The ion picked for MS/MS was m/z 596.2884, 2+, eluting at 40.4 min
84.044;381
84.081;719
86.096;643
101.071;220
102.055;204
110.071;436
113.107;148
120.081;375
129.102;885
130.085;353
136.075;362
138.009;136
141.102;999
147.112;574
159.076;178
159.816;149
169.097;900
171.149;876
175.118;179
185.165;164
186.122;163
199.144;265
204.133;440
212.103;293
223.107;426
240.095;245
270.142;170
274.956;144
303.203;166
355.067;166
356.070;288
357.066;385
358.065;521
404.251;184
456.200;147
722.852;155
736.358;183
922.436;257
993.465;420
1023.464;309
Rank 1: [Delta:H(2)C(2)]-AATGEC[Carbamidomethyl]TATVGK (85%)
Theoretical neutral mass: 1190.5601 Da; Precursor mass error: +1.8 ppm; Matched intensity: 50%; Bond coverage: 7 of 11; Source protein: Kininogen-1 (KNG1, P01042); Residues: 102-113; Organism: Homo sapiens; Precursor neutral mass: 1190.562 Da
Peak labels:
84.044;381 immonium E-H2O
84.081;719 immonium K-NH3
86.096;643 ?
101.071;220 ?
102.055;204 immonium E
110.071;436 ?
113.107;148 ?
120.081;375 ?
129.102;885 y1-H2O
130.085;353 y1-NH3
136.075;362 ?
138.009;136 ?
141.102;999 a2
147.112;574 y1
159.076;178 ?
159.816;149 ?
169.097;900 b2
171.149;876 ?
175.118;179 ?
185.165;164 ?
186.122;163 y2-H2O
199.144;265 ?
204.133;440 y2
212.103;293 ?
223.107;426 ?
240.095;245 ?
270.142;170 b3
274.956;144 ?
303.203;166 y3
355.067;166 ?
356.070;288 ?
357.066;385 ?
358.065;521 ?
404.251;184 y4
456.200;147 b5
722.852;155 ?
736.358;183 y7
922.436;257 y9
993.465;420 ?
1023.464;309 y10

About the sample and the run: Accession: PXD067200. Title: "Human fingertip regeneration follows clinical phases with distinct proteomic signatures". Sampled organism(s): Homo sapiens. Recorded for this sample: material: wound fluid; clinical group: fingertip amputation wound; treatment: silicone finger cap. The proteins were cleaved with trypsin. Source instrument: Q Exactive HF.